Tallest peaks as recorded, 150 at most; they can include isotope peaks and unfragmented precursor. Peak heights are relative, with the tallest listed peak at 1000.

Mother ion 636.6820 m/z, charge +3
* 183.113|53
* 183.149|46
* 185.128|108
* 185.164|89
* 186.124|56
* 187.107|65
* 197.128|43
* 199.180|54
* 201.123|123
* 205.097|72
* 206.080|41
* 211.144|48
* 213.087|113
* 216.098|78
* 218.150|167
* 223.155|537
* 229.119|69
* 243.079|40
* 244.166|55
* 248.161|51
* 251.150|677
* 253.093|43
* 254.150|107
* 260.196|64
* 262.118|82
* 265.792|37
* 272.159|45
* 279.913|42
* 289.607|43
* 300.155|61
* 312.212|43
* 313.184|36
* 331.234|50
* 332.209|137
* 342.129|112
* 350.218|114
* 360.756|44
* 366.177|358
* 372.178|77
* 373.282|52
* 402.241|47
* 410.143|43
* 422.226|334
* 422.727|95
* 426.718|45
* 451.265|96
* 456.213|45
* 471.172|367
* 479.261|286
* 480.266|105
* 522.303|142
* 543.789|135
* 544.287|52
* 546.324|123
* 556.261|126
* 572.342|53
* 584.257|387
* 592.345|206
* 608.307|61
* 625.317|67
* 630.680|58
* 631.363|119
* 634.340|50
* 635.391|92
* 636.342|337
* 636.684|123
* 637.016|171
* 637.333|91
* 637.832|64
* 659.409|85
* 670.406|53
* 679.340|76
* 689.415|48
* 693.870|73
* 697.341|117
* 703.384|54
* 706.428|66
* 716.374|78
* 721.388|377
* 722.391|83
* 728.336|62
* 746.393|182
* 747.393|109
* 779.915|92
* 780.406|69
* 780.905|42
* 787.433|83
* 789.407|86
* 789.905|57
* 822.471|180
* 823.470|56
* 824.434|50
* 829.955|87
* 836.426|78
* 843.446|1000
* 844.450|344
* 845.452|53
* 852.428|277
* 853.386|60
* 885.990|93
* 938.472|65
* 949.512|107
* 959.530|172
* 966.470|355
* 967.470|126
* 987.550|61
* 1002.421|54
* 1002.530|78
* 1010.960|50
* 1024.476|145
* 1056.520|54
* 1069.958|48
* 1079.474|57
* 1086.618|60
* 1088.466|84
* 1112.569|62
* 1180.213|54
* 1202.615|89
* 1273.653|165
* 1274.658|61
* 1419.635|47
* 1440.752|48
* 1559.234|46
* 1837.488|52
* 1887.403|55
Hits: {"HLVTAIANEHYISQLAK": "99%"}
Precursor error: -1.2 ppm | Matched intensity: 32% | Cleavages seen: 13 of 16 | Organism: Chlorobaculum tepidum | Neutral mass: 1907.024 Da | Order not fixed by the main ion series: N8-E9, S13-Q14, A16-K17
Interpreted peaks: y2+ +AK = 218.150 | y3+ +L = 331.234 | y5+ +SQ = 546.324 | y6+ +I = 659.409 | y7+ +Y = 822.471 | y8+ +H = 959.530 | y10+ +NE = 1202.615 | y11+ +A = 1273.653 | y12++ +I = 693.870 | y14++ +TA = 779.915 | y16++ +LV = 885.990 | b2+ +HL = 251.150 | b3+ +V = 350.218 | b4+ +T = 451.265 | b5+ +A = 522.303 | b7+ +IA = 706.428 | b9+ +NE = 949.512 | b10++ +H = 543.789 | b11++ +Y = 625.317 | b14++ +ISQ = 789.407 | y2-NH3+ = 201.123 | y13-NH3+ = 1440.752 | b3-H2O+ = 332.209 | b13-H2O++ = 716.374 | b14-H2O++ = 780.406 | a2+ = 223.155 | parent-H2O+++ = 630.680 | parent+++ = 636.684 | int(VTA-H2O) = 254.150 | int(VTA) = 272.159 | int(QLA) = 313.184 | b10++ isotope = 544.287 | parent+++ isotope = 637.016 | b14-H2O++ isotope = 780.905 | b14++ isotope = 789.905 | y7+ isotope = 823.470 | y11+ isotope = 1274.658
Probably co-isolated: IDHIIEMNVPDEEIIK [z=3] - b2+ = 229.119 | y2+ = 260.196 | b3+ = 366.177 | y3+ = 373.282 | b4+ = 479.261 | b5+ = 592.345 | y5+ = 631.363 | b6+ = 721.388 | y6+ = 746.393 | y7+ = 843.446 | b7+ = 852.428 | b8+ = 966.470

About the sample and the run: Taxon: Chlorobaculum tepidum TLS. Experimental condition: material: whole cell lysate; time: 20 hours post incubation. The protein sample was treated with trypsin for digestion. The data were collected using HCD fragmentation.